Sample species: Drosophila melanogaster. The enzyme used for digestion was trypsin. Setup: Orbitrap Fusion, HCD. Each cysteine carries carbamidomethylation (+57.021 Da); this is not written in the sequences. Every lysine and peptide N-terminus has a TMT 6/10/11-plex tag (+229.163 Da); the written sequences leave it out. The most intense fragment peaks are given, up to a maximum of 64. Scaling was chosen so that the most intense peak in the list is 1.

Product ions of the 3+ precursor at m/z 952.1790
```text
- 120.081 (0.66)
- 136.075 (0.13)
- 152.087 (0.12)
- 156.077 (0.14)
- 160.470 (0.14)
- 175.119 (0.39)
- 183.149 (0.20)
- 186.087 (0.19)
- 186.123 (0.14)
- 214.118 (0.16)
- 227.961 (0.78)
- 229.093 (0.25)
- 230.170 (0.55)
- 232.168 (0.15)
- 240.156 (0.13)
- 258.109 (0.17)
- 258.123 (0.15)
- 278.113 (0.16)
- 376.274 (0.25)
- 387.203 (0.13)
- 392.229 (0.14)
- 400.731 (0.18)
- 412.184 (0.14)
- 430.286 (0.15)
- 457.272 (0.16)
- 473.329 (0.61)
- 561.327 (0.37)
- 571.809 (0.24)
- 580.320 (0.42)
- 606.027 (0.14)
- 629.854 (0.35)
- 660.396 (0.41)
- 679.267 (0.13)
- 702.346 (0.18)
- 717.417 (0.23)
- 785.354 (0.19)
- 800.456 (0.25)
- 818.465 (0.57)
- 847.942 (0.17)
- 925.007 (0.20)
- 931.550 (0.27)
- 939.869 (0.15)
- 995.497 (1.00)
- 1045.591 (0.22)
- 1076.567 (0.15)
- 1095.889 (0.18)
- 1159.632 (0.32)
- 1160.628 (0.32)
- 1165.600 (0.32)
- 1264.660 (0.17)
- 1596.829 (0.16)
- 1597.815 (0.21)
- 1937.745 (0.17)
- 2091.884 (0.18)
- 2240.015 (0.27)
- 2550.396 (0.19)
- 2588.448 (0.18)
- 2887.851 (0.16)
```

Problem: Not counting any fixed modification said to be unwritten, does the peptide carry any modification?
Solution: No modification to report.

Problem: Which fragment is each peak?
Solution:
mz,ion
120.081,immonium F
136.075,immonium Y
175.119,y1
230.170,tag ion
278.113,int. GGY
430.286,b2
561.327,b3
660.396,b4
717.417,b5
785.354,y7
800.456,b6-H2O
818.465,b6
931.550,b7
995.497,y9
1045.591,b8
1159.632,b9
1160.628,b9+i
1165.600,y11
1264.660,y12
1596.829,y15

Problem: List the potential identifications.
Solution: LSMVGTINNVGQFVGIPLGGYFADR, very strong, 99%

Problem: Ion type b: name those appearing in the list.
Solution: b2, b3, b4, b5, b6, b7, b8 and b9.

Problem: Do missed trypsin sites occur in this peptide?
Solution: The peptide contains none.

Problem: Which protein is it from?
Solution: FI24011p1 (Dmel\CG7458, Q9VNW8), residues 176 to 200; the same sequence is also encoded elsewhere (other genes: 1).